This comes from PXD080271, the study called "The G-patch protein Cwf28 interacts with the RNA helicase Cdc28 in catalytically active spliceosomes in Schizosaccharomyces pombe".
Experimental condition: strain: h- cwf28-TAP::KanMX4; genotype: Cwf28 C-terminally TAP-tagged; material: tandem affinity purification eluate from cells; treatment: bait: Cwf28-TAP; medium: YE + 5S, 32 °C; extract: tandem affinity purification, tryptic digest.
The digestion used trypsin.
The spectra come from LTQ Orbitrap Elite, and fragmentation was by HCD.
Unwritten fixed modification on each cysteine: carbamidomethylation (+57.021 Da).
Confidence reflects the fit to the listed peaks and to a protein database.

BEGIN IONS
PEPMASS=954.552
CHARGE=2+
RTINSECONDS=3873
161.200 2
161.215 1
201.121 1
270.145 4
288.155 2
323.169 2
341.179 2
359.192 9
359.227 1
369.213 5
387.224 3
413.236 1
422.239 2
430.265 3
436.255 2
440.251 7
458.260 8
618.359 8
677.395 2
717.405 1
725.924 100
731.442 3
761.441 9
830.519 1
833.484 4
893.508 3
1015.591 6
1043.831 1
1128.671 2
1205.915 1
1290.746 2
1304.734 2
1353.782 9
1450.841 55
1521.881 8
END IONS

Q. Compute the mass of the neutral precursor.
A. The m/z less the proton mass (1.00728), all multiplied by 2, is 1907.089 Da.

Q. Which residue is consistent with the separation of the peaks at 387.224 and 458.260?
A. With a residue mass of 71.037, alanine (A) matches the gap of 71.036.

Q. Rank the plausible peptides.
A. VTSVAPPQIGQVLPQFVK
Probability correct: 99%

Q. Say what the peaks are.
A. y13++ = 725.92; y13+ = 1450.84; y14++ = 761.44; y12+ = 1353.78; internal-TSVA = 359.19; y5+ = 618.36; y14+ = 1521.88; b5+ = 458.26; b5-H2O+ = 440.25; y9+ = 1015.59; b4-H2O+ = 369.21; b3-H2O+ = 270.15; y6+ = 731.44; b4+ = 387.22; b9+ = 893.51; a5+ = 430.27; b3+ = 288.16; y10+ = 1128.67; y12++ = 677.40; b13+ = 1290.75; internal-PPQI = 436.26; internal-PPQ = 323.17; y13-NH3++ = 717.41; b2+ = 201.12; a4+ = 359.23; y7+ = 830.52